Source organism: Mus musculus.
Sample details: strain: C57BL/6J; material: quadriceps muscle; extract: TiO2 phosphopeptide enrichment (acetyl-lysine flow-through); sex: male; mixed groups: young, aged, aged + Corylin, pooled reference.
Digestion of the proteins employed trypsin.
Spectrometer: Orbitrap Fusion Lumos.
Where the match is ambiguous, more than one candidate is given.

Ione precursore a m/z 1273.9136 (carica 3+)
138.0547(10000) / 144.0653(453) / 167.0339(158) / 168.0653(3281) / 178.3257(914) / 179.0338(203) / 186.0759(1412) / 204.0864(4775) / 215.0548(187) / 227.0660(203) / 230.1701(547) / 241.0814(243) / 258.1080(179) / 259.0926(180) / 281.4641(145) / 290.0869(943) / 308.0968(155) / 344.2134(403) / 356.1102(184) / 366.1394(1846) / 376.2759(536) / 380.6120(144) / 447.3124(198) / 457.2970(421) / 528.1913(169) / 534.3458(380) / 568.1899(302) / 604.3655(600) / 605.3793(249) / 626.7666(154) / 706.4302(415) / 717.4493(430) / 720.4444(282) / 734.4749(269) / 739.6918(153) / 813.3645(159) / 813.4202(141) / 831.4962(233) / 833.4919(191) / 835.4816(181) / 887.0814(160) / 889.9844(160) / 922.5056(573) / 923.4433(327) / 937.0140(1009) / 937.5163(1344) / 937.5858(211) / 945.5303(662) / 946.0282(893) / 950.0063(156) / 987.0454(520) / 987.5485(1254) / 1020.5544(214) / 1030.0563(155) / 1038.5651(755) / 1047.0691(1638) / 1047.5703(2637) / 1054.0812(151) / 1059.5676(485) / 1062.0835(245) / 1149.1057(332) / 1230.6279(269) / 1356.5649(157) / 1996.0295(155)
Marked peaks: 376.2759 [y1 +K(+229.16)] | 447.3124 [y2 +A] | 534.3458 [y3 +S] | 605.3793 [y4 +A] | 706.4302 [y5 +T] | 922.5056 [y7 +SE] | 1059.5676 [y8 +H] | 344.2134 [b1 +(+229.16)-N] | 457.2970 [b2 +L] | 604.3655 [b3 +F] | 717.4493 [b4 +L] | 831.4962 [b5 +N] | 1038.5651 [b7-NH3] | 138.0547 [oxonium HexNAc fragment] | 144.0653 [oxonium HexNAc fragment] | 168.0653 [oxonium HexNAc-2H2O] | 186.0759 [oxonium HexNAc-H2O] | 204.0864 [oxonium HexNAc] | 290.0869 [oxonium NeuGc-H2O] | 308.0968 [oxonium NeuGc] | 366.1394 [oxonium HexHexNAc] | 528.1913 [oxonium Hex2HexNAc] | 945.5303 [Y0^2] | 1047.0691 [Y1^2] | 230.1701 [whole tag] | 946.0282 [Y0^2 13C] | 1047.5703 [Y1^2 13C]
Leading candidate: (+229.16)-NLFLN(+1929.67)HSETASAK(+229.16)
Match confidence: 90%
PTMs: a TMT 6/10/11-plex tag on the N-terminus, an N-glycan of composition HexNAc4Hex5NeuGc1 on N5 and a TMT 6/10/11-plex tag on K13
Chemical formula: C151[13C]8H257N25[15N]2O79
Mass error: +1.5 ppm
Explained intensity: 75%
From protein: Haptoglobin (Hp, Q61646)
Protein positions: 144-156